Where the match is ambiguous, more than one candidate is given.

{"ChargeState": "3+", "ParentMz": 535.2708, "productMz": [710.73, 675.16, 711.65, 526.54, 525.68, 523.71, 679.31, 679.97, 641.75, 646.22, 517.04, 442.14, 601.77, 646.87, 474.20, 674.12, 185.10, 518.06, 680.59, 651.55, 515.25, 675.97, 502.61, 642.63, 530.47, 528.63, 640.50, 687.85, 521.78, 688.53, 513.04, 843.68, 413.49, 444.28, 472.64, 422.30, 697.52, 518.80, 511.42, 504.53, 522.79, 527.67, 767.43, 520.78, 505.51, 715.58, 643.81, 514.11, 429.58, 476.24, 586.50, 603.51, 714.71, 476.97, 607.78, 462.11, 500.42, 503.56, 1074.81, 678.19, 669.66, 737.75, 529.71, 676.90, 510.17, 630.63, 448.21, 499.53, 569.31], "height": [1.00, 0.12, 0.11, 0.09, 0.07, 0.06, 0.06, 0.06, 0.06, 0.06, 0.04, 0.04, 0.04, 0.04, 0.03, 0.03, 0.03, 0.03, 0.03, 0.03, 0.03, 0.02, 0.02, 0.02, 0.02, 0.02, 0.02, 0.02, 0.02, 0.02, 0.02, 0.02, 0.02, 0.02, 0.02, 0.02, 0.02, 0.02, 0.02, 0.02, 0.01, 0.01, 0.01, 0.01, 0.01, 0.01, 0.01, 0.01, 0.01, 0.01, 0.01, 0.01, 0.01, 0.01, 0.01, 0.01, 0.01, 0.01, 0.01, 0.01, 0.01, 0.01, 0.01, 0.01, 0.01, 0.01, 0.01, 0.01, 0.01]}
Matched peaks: 530.47 y4+, 675.16 y11++, 710.73 y12++ +A, 474.20 y12+++, 185.10 b2+ +AI, 502.61 b9++
Sequence: AIAFEDIDKAPEER
Match probability: 98%
Runners-up: none in contention
Error: +1.0 ppm | Bonds covered: 4 of 13 | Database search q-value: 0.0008 | Residues whose order the peaks leave open: A1-I2, F4-K9, P11-R14

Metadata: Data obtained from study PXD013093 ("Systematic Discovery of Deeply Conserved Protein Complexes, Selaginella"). The biological material was derived from Selaginella moellendorffii. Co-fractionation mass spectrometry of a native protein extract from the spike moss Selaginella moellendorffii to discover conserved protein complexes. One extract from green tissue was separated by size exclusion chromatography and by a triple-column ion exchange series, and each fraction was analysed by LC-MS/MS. The sample: run type: fraction series; material: green tissue; extract: native protein extract, size exclusion chromatography; fraction: SEC fraction 04. Enzyme used for proteolysis: trypsin. What were the spectra measured on? Orbitrap Fusion Lumos. Fragment m/z values are accurate only to about 0.5.